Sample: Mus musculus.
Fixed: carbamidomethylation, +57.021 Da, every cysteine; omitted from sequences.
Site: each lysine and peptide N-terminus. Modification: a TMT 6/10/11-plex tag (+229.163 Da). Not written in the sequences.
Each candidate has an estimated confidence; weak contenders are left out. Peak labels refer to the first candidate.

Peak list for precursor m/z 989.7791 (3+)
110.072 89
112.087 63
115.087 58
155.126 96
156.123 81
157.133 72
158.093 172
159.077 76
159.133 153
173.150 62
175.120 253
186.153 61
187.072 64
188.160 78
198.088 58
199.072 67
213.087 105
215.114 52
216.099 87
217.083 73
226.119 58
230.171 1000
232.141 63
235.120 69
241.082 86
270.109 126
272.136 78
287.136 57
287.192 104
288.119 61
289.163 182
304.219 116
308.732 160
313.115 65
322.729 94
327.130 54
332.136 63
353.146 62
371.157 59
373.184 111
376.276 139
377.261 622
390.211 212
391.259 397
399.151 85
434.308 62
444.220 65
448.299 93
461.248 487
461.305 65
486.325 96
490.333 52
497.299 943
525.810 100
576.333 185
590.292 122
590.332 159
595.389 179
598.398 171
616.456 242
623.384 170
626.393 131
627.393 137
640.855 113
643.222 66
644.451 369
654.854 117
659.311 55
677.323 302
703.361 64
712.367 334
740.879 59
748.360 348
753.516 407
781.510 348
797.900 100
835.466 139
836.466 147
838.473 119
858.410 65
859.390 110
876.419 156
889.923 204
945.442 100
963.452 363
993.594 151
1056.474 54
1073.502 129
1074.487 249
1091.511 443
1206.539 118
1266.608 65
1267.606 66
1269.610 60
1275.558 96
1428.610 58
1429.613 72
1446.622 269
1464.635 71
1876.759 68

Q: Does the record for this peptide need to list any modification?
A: Modified: yes (phosphorylation on S12).

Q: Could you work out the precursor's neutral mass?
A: It is 2966.315 Da, since (m/z − 1.00728) × 3 gives that value.

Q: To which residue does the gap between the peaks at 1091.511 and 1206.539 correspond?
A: Here the gap is 115.028, a match for aspartate (D) with its residue mass of 115.027.

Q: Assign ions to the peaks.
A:
175.120	y1+
232.141	y2+
289.163	y3+
390.211	y4+
461.248	y5+
590.292	y6+
677.323	y7+
748.360	y8+
876.419	y9+
963.452	y10+
1091.511	y11+
1206.539	y12+
287.192	b1+
644.451	b2+
322.729	b2++
781.510	b3+
391.259	b3++
993.594	b5+
497.299	b5++
525.810	b6++
590.332	b7++
654.854	b8++
712.367	b9++
740.879	b10++
797.900	b11++
158.093	y1-NH3+
215.114	y2-NH3+
272.136	y3-NH3+
373.184	y4-NH3+
444.220	y5-NH3+
287.136	y6-NH3++
659.311	y7-H2O+
858.410	y9-H2O+
859.390	y9-NH3+
945.442	y10-H2O+
1073.502	y11-H2O+
1074.487	y11-NH3+
1275.558	y13-H3PO4+
1446.622	y15-H3PO4+
703.361	b9-H2O++
889.923	b13-H3PO4++
616.456	a2+
753.516	a3+
159.077	internal-AS
187.072	internal-GE
198.088	internal-QS-H2O
199.072	internal-SE-H2O
213.087	internal-PD
216.099	internal-QS
217.083	internal-SE
235.120	internal-HP
270.109	internal-PDG
288.119	internal-ASE
399.151	internal-PDGE
643.222	internal-PDGEED
110.072	imm(H)
112.087	imm(R-NH3)
230.171	tag ion

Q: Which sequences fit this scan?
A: GKHPDGEEDGNS[Phospho]DQSQASEATGGR (confidence 99%)